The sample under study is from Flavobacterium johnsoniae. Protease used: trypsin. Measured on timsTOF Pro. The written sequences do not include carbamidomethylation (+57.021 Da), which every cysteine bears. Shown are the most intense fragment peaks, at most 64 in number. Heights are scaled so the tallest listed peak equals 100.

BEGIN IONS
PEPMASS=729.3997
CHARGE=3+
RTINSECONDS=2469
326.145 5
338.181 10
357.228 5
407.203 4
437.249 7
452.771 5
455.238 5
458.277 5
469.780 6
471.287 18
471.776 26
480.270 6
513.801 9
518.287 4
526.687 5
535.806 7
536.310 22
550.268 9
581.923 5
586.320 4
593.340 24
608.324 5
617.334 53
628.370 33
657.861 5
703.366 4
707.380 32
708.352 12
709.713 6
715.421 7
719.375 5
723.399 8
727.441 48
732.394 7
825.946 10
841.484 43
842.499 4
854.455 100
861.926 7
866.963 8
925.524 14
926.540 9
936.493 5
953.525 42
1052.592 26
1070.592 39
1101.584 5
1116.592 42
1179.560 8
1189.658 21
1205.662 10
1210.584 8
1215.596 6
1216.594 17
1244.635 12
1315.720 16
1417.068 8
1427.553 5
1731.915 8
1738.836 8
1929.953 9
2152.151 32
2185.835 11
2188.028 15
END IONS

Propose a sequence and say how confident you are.
1) RVTLGTVNTQYVFNGVVYR	very high, 99%

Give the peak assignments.
338.181 -> y(2); 357.228 -> b(3); 437.249 -> y(3); 471.776 -> b(9)++; 535.806 -> b(10)++; 536.310 -> y(4); 593.340 -> y(5); 608.324 -> b(11)-H2O++; 617.334 -> b(11)++; 628.370 -> b(6); 657.861 -> b(12)-H2O++; 707.380 -> y(6); 723.399 -> parent-H2O+++; 727.441 -> b(7); 825.946 -> b(15)++; 841.484 -> b(8); 854.455 -> y(7); 866.963 -> b(16)-NH3++; 925.524 -> b(9)-NH3; 936.493 -> y(8)-NH3; 953.525 -> y(8); 1052.592 -> b(10)-H2O; 1070.592 -> b(10); 1116.592 -> y(9); 1244.635 -> y(10); 1315.720 -> b(12)-NH3; 1731.915 -> b(16)-H2O

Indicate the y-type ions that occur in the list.
y2, y3, y4, y5, y6, y7, y8, y9 and y10.

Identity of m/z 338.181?
The peak at m/z 338.181 belongs to y(2), i.e. the last 2 residues (YR), charge 1+.

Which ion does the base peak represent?
The ion y(7) accounts for m/z 854.455: the last 7 residues (FNGVVYR), charge 1+.

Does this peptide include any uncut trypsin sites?
1, namely after R1.